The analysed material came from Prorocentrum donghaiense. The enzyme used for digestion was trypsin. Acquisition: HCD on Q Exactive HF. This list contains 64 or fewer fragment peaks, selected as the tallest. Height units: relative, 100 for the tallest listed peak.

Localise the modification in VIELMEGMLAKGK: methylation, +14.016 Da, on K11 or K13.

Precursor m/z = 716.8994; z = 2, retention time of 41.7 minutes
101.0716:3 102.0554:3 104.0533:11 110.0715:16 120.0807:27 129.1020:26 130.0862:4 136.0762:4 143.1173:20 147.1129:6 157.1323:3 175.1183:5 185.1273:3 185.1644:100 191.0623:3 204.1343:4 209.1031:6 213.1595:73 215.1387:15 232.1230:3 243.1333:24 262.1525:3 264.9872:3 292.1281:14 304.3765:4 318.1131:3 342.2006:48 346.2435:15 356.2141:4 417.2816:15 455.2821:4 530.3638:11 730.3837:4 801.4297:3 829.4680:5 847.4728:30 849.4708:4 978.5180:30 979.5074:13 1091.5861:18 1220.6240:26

Localization to K11 is in line with y1 at 147.1129 and y2 at 204.1343; localization to K13 is not. K11 is the modified position, so the peptide reads VIELMEGMLAK(+14.02)GK.

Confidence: 90%
Matched peaks:
- 102.06: imm(E)
- 104.05: imm(M)
- 129.10: y1-H2O
- 130.09: y1-NH3
- 147.11: y1
- 157.13: internal LA-CO
- 185.13: internal LA
- 185.16: a2
- 204.13: y2
- 213.16: b2
- 215.14: internal IE-CO
- 243.13: internal IE
- 318.11: internal MEG
- 342.20: b3
- 346.24: y3
- 356.21: internal IEL
- 417.28: y4
- 455.28: b4
- 530.36: y5
- 829.47: y8-H2O
- 847.47: y8
- 978.52: y9
- 1091.59: y10
- 1220.62: y11